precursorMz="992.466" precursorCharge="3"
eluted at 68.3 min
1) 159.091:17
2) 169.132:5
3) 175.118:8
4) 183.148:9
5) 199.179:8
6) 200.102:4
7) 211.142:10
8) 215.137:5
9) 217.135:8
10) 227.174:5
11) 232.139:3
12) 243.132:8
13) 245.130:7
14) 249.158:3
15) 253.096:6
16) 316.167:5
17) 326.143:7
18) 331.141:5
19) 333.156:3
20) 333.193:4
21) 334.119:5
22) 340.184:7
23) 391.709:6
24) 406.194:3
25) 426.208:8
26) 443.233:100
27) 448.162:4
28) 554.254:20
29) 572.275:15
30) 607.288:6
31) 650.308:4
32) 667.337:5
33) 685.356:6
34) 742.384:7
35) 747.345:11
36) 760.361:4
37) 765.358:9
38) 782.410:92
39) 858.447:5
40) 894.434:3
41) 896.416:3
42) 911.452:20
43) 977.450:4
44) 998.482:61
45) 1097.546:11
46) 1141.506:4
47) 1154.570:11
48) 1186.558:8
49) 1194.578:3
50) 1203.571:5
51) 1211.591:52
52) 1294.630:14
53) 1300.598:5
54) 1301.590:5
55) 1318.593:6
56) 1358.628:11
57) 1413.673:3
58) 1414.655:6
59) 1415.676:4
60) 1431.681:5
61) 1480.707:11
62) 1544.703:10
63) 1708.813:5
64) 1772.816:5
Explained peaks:
y1+	175.118
y2+	232.139
y4+	443.233
y5+	572.275
y6+	685.356
y7+	782.410
y7++	391.709
y8+	911.452
y9+	998.482
y10+	1097.546
y11+	1154.570
y12+	1211.591
y13+	1358.628
y14+	1544.703
y16+	1772.816
b2+	245.130
b3+	316.167
b5+	607.288
b7+	765.358
b11+	1203.571
b12+	1318.593
b13+	1431.681
y4-NH3+	426.208
y13-CH4SO+	1294.630
y14-CH4SO+	1480.707
y16-CH4SO+	1708.813
b7-H2O+	747.345
b11-NH3+	1186.558
b12-H2O+	1300.598
b13-H2O+	1413.673
b13-NH3+	1414.655
a2+	217.135
int. PL-CO	183.148
int. AQ	200.102
int. PL	211.142
int. LE-CO	215.137
int. LE	243.132
int. PNN	326.143
int. MAQ	331.141
int. WM(+15.99)	334.119
int. EPL	340.184
int. WM(+15.99)GG	448.162
int. PNNID	554.254
int. PNNIDI	667.337
imm W	159.091
b12-H2O+ iso1	1301.590
Peptide: LMAQYGTPNNIDIWM(+15.99)GGVSEPLEPNGR
How sure: confident, 99%
Modified residues: oxidation on M15
Chemical formula: C129H199N35O42S2
Explained intensity: 89%
Bond coverage: 19 of 26
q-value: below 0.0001
Protein: Myeloperoxidase (Mpo, P11247)
Position in protein: 604-630
Species: Mus musculus
Precursor neutral mass: 2974.376 Da

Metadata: Sample: Mus musculus. Experimental condition: material: neutrophils; treatment: fMLP; bait GST-Rac1-G15A; extract: GST-Rac1-G15A pull-down, high-pH reversed-phase fractions. Protein digestion was performed with trypsin. The fragmentation method was HCD, and the measurements were made on Orbitrap Fusion Lumos.